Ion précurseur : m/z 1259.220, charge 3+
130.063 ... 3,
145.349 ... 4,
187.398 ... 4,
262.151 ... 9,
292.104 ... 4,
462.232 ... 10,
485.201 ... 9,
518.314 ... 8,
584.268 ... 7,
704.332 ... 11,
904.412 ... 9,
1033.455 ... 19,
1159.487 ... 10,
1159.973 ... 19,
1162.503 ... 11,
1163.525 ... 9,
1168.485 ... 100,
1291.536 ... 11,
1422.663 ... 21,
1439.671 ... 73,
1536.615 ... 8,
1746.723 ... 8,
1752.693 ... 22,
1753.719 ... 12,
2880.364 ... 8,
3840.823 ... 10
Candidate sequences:
* AKQEPEVNGGSGDAVPSGNEVSENMEEEAENQAESR picked at isotope +1 (0.90)
Chemical formula: C149H236N46O67S
Calculated mass: 3773.6195 Da
Share of listed intensity explained: 83%
Bonds covered: 10 of 35
From protein: Nuclear autoantigenic sperm protein (NASP, P49321)
Residues: 735-770
Precursor neutral mass: 3774.638 Da (M+1 peak)
Residues the ladder does not order: A1-V15, P16-V21, S22-E23, N24-M25, A29-E30, N31-Q32, A33-E34, S35-R36
Labelled peaks: y2 at 262.151, y4 at 462.232, int PSGNE at 485.201, int PSGNEV at 584.268, y6 at 704.332, y8 at 904.412, y9 at 1033.455, y21-H2O^2 at 1159.487, y21-NH3^2 at 1159.973, y10 at 1162.503, y21^2 at 1168.485, y11 at 1291.536, b15-NH3 at 1422.663, b15 at 1439.671, y13 at 1536.615, y15 at 1752.693

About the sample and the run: Sample origin: Homo sapiens. Sample details: strain: HEK293T; material: cells; method: Q Exactive, data-dependent MS/MS. The digest was prepared with trypsin. Fragmentation used: HCD.